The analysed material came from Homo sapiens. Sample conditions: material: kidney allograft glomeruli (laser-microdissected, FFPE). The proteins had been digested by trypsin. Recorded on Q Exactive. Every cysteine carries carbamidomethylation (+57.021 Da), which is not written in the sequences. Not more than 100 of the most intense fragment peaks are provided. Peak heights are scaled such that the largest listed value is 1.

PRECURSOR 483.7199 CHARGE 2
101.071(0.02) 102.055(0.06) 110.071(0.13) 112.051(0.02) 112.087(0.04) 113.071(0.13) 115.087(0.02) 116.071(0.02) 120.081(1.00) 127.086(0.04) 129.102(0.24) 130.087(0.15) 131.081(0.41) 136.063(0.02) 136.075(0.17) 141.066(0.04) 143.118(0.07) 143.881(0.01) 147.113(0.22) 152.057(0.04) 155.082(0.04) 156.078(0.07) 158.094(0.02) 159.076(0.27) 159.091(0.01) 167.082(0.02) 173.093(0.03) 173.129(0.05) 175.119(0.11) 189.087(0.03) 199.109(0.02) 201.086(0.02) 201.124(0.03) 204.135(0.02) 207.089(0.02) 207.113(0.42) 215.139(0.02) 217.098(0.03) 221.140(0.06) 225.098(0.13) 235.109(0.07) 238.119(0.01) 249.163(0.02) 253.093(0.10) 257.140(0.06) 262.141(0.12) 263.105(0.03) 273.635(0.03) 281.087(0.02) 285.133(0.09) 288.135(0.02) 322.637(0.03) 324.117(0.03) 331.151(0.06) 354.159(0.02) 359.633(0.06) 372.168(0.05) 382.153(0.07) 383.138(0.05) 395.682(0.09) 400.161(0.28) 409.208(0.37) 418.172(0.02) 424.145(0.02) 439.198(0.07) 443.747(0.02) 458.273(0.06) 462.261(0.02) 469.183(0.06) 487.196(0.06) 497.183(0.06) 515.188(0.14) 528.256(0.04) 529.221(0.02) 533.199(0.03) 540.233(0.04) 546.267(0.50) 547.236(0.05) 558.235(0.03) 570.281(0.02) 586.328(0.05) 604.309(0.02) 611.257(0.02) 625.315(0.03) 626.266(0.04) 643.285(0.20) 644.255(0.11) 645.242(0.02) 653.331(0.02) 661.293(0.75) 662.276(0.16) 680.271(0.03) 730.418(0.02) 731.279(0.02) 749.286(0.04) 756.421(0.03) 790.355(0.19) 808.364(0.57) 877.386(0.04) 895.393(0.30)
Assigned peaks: 147.113 (y1 +K), 262.141 (y2 +D), 409.208 (y3 +F), 546.267 (y4 +H), 273.635 (y4(2+)), 661.293 (y5 +N[Deamidated]), 331.151 (y5(2+)), 808.364 (y6 +F), 895.393 (y7 +S), 159.076 (b2 +AS), 558.235 (b5 +FN[Deamidated]H), 129.102 (y1-H2O), 130.087 (y1-NH3), 528.256 (y4-H2O), 643.285 (y5-H2O), 322.637 (y5-NH3(2+)), 790.355 (y6-H2O), 395.682 (y6-H2O(2+)), 877.386 (y7-H2O), 439.198 (y7-H2O(2+)), 141.066 (b2-H2O), 288.135 (b3-H2O), 131.081 (a2), 207.113 (int(SF-CO)), 217.098 (int(SF-H2O)), 225.098 (int(N[Deamidated]H-CO)), 235.109 (int(SF)), 253.093 (int(N[Deamidated]H)), 257.140 (int(HF-CO)), 263.105 (int(FN[Deamidated])), 285.133 (int(HF)), 400.161 (int(FN[Deamidated]H)), 487.196 (int(SFN[Deamidated]H)), 515.188 (int(N[Deamidated]HFD)), 110.071 (imm. H), 120.081 (imm. F)
Sequence: ASFN[Deamidated]HFDK (0.99)
Modified residues: deamidation on N4; Calculated mass: 965.4243 Da; Mass error: +1.0 ppm; Intensity explained: 74%; Cleavages seen: 7 of 7; Source protein: Alpha-actinin-4 (ACTN4, O43707); Residues: 772-779; Species: Homo sapiens; Neutral mass: 965.425 Da; Order not fixed by the main ion series: none